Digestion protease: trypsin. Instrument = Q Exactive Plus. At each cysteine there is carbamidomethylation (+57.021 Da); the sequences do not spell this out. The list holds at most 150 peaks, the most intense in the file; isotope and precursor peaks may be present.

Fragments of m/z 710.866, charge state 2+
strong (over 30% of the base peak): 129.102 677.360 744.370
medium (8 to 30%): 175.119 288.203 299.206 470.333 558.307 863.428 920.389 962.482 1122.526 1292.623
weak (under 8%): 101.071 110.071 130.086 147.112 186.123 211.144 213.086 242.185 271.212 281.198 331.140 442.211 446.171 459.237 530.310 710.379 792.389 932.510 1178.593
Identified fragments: 175.119 is y1, 288.203 is y2, 677.360 is y5, 792.389 is y6, 863.428 is y7, 962.482 is y8, 1122.526 is y9, 1292.623 is y11, 186.123 is b2, 299.206 is b3, 459.237 is b4, 558.307 is b5, 744.370 is b7, 281.198 is b3-18, 442.211 is b4-17, 271.212 is a3, 530.310 is a5, 213.086 is internal-DP, 331.140 is internal-GIC, 446.171 is internal-CVAD
Suggested sequence: KGICVADPYEIR 99%
PTMs: only the fixed ones
Chemical formula: C62H101N17O19S
Calculated mass: 1419.7180 Da
Bonds covered: 9 of 11
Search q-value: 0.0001
Precursor neutral mass: 1419.717 Da